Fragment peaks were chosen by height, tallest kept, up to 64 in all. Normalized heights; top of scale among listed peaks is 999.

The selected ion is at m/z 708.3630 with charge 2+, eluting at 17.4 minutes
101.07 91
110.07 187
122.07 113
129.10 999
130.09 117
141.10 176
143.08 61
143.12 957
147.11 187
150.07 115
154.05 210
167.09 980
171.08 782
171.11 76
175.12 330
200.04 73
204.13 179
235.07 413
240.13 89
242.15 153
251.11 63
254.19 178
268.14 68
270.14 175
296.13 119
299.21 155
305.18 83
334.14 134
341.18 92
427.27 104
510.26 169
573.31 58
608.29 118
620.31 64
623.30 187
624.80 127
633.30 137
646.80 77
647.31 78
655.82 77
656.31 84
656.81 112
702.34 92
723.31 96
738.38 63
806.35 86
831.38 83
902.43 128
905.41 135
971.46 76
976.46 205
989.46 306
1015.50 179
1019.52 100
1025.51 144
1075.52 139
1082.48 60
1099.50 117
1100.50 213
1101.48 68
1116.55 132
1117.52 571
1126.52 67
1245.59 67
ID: [+57.0215]-LKQSAEEQAQAR
Certainty: medium, 80%
Could also be: other (very low, 20%)
Measured neutral mass: 1414.711 Da
Annotation: 175.12 is y1, 573.31 is y5, 702.34 is y6, 831.38 is y7, 902.43 is y8, 989.46 is y9, 1117.52 is y10, 1245.59 is y11, 623.30 is y11(2+), 171.11 is b1, 299.21 is b2, 427.27 is b3, 1099.50 is y10-H2O, 1100.50 is y10-NH3, 143.12 is a1, 101.07 is imm Q

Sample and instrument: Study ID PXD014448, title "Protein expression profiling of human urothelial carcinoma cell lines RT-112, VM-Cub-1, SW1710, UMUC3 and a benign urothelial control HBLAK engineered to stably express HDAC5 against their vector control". The origin of the sample is Homo sapiens. Experimental condition: strain: RT-112; material: cultured cells; genotype: HDAC5 overexpression (lentiviral); health: urothelial carcinoma; medium: DMEM GlutaMAX with 10% fetal calf serum. Digestion was done with trypsin. Instrument used: Q Exactive. Fragmentation used: HCD.